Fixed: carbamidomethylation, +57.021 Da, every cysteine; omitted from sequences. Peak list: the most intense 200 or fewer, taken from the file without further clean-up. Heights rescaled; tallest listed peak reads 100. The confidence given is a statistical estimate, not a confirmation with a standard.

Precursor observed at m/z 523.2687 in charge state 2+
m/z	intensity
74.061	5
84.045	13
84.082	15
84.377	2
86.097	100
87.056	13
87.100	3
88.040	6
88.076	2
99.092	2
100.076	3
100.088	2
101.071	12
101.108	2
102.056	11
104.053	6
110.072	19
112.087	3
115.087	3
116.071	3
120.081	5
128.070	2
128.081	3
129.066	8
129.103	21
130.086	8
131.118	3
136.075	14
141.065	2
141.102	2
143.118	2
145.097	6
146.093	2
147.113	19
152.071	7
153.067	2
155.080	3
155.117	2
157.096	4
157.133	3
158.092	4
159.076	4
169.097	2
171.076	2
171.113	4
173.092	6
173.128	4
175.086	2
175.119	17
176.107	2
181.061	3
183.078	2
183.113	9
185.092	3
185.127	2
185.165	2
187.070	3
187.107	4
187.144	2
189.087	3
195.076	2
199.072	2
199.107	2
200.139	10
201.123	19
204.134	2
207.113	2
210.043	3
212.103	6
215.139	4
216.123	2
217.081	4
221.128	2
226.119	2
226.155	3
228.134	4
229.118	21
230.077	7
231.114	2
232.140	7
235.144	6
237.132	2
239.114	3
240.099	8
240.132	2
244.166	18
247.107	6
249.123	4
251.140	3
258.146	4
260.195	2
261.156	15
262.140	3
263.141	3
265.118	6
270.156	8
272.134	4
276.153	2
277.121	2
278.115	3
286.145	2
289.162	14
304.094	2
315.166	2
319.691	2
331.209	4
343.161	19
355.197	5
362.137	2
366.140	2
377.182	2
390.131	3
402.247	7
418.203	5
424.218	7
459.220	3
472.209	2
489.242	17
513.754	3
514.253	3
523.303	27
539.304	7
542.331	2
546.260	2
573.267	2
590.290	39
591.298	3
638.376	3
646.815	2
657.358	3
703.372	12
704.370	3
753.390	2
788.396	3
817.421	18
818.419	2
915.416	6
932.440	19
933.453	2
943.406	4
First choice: IDNLTAENR, probability 99%
Molecular formula: C42H72N14O17; Calculated mass: 1044.5200 Da; Explained intensity: 47%; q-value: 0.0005; From protein: DUF4476 domain-containing protein (CELE_R148.3, Q8ITY8); Location: 694-702; Species: Caenorhabditis elegans; Measured neutral mass: 1044.523 Da; Order taken from the database: none
Assigned peaks: 175.119 = y(1) +R, 289.162 = y(2) +N, 418.203 = y(3) +E, 489.242 = y(4) +A, 590.290 = y(5) +T, 703.372 = y(6) +L, 817.421 = y(7) +N, 932.440 = y(8) +D, 229.118 = b(2) +ID, 343.161 = b(3) +N, 158.092 = y(1)-17, 272.134 = y(2)-17, 472.209 = y(4)-17, 573.267 = y(5)-17, 915.416 = y(8)-17, 201.123 = a(2), 315.166 = a(3), 145.097 = int. TA-28, 155.080 = int. TA-18, 173.092 = int. TA, 187.144 = int. LT-28, 200.139 = int. NL-28, 215.139 = int. LT, 228.134 = int. NL, 230.077 = int. DN, 74.061 = imm. T, 84.045 = imm. E-18, 86.097 = imm. L/I, 87.056 = imm. N, 88.040 = imm. D, 102.056 = imm. E, 112.087 = imm. R-17, 87.100 = imm. L/I M+1, 591.298 = y(5) M+1, 704.370 = y(6) M+1, 818.419 = y(7) M+1

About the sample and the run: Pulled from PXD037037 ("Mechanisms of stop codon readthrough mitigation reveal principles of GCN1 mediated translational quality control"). Organisms in this study: Caenorhabditis elegans and Homo sapiens. Enzyme: trypsin. Instrument used: Q Exactive HF. Fragmentation used: HCD.